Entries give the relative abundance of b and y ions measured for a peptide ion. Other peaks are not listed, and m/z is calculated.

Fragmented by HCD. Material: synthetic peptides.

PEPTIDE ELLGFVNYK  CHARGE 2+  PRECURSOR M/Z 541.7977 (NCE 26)
	727.377[1000] (y6)
	840.461[550] (y7)
	243.134[310] (b2)
	523.287[310] (y4)
	670.356[210] (y5)
	420.734[200] (y7++)
	424.219[140] (y3)
	310.176[60] (y2)
	356.218[30] (b3)
	147.113[20] (y1)
	335.682[20] (y5++)

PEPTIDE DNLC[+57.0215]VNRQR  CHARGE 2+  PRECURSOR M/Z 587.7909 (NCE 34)
	530.277[1000] (y8++)
	175.119[210] (y1)
	230.077[210] (b2)
	343.161[60] (b3)
	473.256[50] (y7++)
	303.178[40] (y2)
	416.714[30] (y6++)
	1000.463[30] (b8)
	503.192[20] (b4)
	672.390[20] (y5)
	832.421[20] (y6)
	872.404[20] (b7)

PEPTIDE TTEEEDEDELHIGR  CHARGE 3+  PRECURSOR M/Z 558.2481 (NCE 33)
	482.283[1000] (y4)
	232.140[890] (y2)
	203.103[800] (b2)
	345.224[730] (y3)
	542.257[430] (y9++)
	595.367[380] (y5)
	671.299[380] (y11++)
	606.778[370] (y10++)
	839.437[340] (y7)
	735.821[280] (y12++)
	724.410[270] (y6)
	1083.506[250] (y9)
	484.743[230] (y8++)
	241.645[210] (y4++)
	968.480[180] (y8)
	420.222[170] (y7++)
	1212.549[160] (y10)
	298.187[120] (y5++)
	362.709[90] (y6++)
	332.145[50] (b3)
	786.345[50] (y13++)
	1341.592[30] (y11)
	461.188[20] (b4)

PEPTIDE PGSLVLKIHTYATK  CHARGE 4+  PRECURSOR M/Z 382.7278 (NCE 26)
	355.198[1000] (b4)
	537.819[730] (y9++)
	481.277[570] (y8++)
	454.266[520] (b5)
	319.198[480] (y3)
	482.261[470] (y4)
	242.114[410] (b3)
	587.353[360] (y10++)
	720.367[350] (y6)
	147.113[320] (y1)
	583.309[280] (y5)
	248.160[270] (y2)
	833.452[270] (y7)
	477.617[250] (y13+++)
	473.298[210] (b9++)
	417.229[190] (y7++)
	360.687[160] (y6++)
	155.081[140] (b2)
	315.868[140] (b9+++)
	292.158[130] (y5++)
	461.266[110] (b13+++)
	643.895[110] (y11++)
	349.550[90] (b10+++)
	523.821[90] (b10++)
	427.584[80] (b12+++)
	567.350[80] (b6)
	429.599[70] (y11+++)
	458.610[70] (y12+++)
	640.872[60] (b12++)
	961.547[50] (y8)
	241.634[40] (y4++)
	358.882[40] (y9+++)
	391.905[40] (y10+++)
	605.353[30] (b11++)
	695.445[30] (b7)
	403.905[20] (b11+++)
	404.768[10] (b8++)

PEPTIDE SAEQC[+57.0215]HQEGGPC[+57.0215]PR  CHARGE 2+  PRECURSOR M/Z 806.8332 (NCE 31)
	900.399[1000] (y8)
	772.341[980] (y7)
	1037.458[960] (y9)
	643.298[880] (y6)
	1197.489[540] (y10)
	727.799[450] (y12++)
	713.267[360] (b6)
	519.233[320] (y9++)
	970.368[300] (b8)
	663.277[280] (y11++)
	719.777[280] (b13++)
	841.326[270] (b7)
	586.277[260] (y5)
	272.172[240] (y2)
	529.255[240] (y4)
	159.076[140] (b2)
	599.248[130] (y10++)
	416.178[120] (b4)
	1027.390[120] (b9)
	1341.495[110] (b12)
	288.119[100] (b3)
	763.317[100] (y13++)
	1084.411[100] (b10)

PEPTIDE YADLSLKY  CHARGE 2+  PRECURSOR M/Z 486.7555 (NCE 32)
	310.176[1000] (y2)
	738.403[720] (y6)
	809.440[660] (y7)
	235.108[540] (b2)
	350.135[530] (b3)
	182.081[340] (y1)
	510.292[340] (y4)
	623.376[270] (y5)
	423.260[160] (y3)
	791.430[50] (b7)
	550.251[40] (b5)
	463.219[30] (b4)

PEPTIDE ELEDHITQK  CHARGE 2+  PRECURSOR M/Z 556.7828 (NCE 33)
	376.219[1000] (y3)
	147.113[770] (y1)
	870.432[650] (y7)
	492.261[440] (y8++)
	626.362[430] (y5)
	741.389[410] (y6)
	243.134[400] (b2)
	489.303[390] (y4)
	624.262[310] (b5)
	275.171[270] (y2)
	435.719[240] (y7++)
	371.198[230] (y6++)
	313.685[210] (y5++)
	737.346[160] (b6)
	966.453[90] (b8)
	983.516[60] (y8)
	372.177[20] (b3)
	487.203[20] (b4)

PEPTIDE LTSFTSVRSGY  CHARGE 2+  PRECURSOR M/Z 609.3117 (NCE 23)
	769.384[1000] (y7)
	1003.484[830] (y9)
	215.139[420] (b2)
	668.336[370] (y6)
	916.452[260] (y8)
	552.770[200] (y10++)
	482.236[130] (y4)
	581.304[130] (y5)
	449.239[120] (b4)
	1104.532[120] (y10)
	502.246[110] (y9++)
	182.081[80] (y1)
	550.287[70] (b5)
	518.775[50] (b10++)
	892.489[50] (b8)
	302.171[40] (b3)
	326.135[30] (y3)
	1036.542[30] (b10)
	239.103[20] (y2)
	458.730[20] (y8++)
	736.388[20] (b7)
	385.196[10] (y7++)
	490.264[10] (b9++)
	637.319[10] (b6)
	979.521[10] (b9)

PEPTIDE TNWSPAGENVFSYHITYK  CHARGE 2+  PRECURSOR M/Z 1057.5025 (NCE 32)
	216.098[1000] (b2)
	1625.796[820] (y14)
	813.402[540] (y14++)
	1058.531[480] (y8)
	402.177[470] (b3)
	411.224[370] (y3)
	911.462[320] (y7)
	1457.706[320] (y12)
	661.367[310] (y5)
	1271.642[210] (y10)
	524.308[200] (y4)
	1712.828[190] (y15)
	310.176[180] (y2)
	489.209[150] (b4)
	147.113[140] (y1)
	824.430[140] (y6)
	856.918[140] (y15++)
	1157.599[120] (y9)
	1528.743[120] (y13)
	729.357[60] (y12++)
	949.957[60] (y16++)
	1400.684[50] (y11)
	586.262[40] (b5)